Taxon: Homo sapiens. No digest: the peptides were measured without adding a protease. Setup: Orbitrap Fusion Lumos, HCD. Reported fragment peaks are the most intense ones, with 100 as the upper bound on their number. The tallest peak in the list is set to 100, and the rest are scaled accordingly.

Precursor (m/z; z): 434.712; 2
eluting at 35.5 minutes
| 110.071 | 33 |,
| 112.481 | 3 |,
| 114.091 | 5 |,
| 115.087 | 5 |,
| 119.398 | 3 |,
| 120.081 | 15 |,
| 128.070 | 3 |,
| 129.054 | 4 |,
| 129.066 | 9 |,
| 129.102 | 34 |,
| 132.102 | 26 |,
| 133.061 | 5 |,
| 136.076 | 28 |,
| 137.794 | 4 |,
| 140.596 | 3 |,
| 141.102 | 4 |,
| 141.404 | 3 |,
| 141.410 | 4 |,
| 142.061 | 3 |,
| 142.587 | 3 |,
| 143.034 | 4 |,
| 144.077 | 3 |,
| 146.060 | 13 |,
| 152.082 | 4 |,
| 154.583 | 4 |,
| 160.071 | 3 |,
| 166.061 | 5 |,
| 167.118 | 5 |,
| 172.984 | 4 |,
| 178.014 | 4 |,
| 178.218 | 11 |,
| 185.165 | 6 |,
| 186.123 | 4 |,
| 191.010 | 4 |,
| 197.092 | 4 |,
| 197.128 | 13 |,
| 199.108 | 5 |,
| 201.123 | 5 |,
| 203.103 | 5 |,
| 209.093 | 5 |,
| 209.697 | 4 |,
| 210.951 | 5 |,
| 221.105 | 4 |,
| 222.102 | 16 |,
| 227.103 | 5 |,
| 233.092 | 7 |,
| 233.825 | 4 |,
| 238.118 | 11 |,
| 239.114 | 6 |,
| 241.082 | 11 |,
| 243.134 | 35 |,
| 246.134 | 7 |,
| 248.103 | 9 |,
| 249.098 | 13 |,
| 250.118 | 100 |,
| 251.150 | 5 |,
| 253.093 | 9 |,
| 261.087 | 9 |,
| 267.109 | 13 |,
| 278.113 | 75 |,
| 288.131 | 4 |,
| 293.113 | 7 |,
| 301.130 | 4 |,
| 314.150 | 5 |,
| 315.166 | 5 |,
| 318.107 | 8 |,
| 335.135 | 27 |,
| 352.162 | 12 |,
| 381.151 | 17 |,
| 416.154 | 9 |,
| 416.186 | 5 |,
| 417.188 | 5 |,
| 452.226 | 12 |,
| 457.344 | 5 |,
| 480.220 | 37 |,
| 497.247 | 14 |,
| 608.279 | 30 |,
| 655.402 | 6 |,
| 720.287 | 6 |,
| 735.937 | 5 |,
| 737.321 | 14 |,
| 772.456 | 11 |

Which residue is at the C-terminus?
Leucine or isoleucine, symbol L/I.

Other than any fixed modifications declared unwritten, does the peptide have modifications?
Modifications to report: none.

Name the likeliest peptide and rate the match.
  HEGGVQEL (95%)

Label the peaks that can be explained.
480.220 b5 | 243.134 y2-H2O | 110.071 immonium H | 608.279 b6 | 132.102 y1 | 381.151 b4 | 737.321 b7 | 267.109 b2 | 249.098 b2-H2O | 452.226 a5 | 239.114 a2 | 114.091 y1-H2O

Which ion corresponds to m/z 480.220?
It is b5 at m/z 480.220: the first 5 residues (HEGGV), charge 1+.

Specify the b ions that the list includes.
b2, b4, b5, b6 and b7.

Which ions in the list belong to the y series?
y1.

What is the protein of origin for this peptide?
Nuclear migration protein nudC (NUDC, Q9Y266), residues 21 to 28.